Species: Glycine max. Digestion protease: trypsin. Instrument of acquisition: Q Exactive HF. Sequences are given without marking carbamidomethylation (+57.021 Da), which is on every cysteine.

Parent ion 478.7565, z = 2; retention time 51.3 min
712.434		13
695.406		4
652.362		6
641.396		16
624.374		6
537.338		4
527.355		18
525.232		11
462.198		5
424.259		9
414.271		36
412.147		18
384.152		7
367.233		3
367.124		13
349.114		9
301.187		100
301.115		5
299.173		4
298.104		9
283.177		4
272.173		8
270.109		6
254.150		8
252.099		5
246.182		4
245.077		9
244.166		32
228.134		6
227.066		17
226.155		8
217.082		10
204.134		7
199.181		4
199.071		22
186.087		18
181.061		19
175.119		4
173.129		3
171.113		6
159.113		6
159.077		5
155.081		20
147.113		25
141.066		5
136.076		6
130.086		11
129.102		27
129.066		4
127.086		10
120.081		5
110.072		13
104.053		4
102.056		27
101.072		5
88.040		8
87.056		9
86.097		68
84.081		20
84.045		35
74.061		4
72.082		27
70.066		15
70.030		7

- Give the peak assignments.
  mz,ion
147.113,y1+
244.166,y2+
301.187,y3+
414.271,y4+
527.355,y5+
641.396,y6+
712.434,y7+
245.077,b2+
129.102,y1-H2O+
130.086,y1-NH3+
226.155,y2-H2O+
283.177,y3-H2O+
624.374,y6-NH3+
695.406,y7-NH3+
227.066,b2-H2O+
298.104,b3-H2O+
412.147,b4-H2O+
525.232,b5-H2O+
102.056,a1+
217.082,a2+
127.086,int GP-CO
155.081,int GP
171.113,int IG
186.087,int AN
228.134,int NI
299.173,int ANI
301.115,int DAN
70.066,immonium P
84.045,immonium E-H2O
84.081,immonium K-NH3
86.097,immonium L/I
87.056,immonium N
88.040,immonium D

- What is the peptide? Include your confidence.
  EDANIIGPK
How sure: 99%

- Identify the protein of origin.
  alpha-amylase (LOC100788193, A0A0R0IUQ7), residues 229 to 237.

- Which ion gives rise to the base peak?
  Ion y3+ is the peak at m/z 301.187: the last 3 residues (GPK), charge 1+.

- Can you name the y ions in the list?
  y1, y2, y3, y4, y5, y6 and y7.

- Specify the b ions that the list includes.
  b2.